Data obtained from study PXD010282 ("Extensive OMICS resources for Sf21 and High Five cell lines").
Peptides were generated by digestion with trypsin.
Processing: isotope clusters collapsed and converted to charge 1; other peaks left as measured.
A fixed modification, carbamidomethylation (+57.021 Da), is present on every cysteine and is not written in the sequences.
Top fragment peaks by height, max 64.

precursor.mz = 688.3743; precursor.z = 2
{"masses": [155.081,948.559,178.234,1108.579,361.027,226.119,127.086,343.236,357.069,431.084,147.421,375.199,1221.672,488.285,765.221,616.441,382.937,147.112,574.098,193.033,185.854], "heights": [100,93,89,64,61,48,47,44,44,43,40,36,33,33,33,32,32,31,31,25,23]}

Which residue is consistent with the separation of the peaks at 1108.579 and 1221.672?
The gap equals 113.093 and corresponds to leucine or isoleucine (L/I), which has a residue mass of 113.084.

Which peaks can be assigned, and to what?
155.081 -> b2 | 948.559 -> y8 | 1108.579 -> y9 | 127.086 -> a2 | 375.199 -> y3 | 1221.672 -> y10 | 488.285 -> y4 | 147.112 -> y1

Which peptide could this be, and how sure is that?
GPLCSFLILNNK - 99%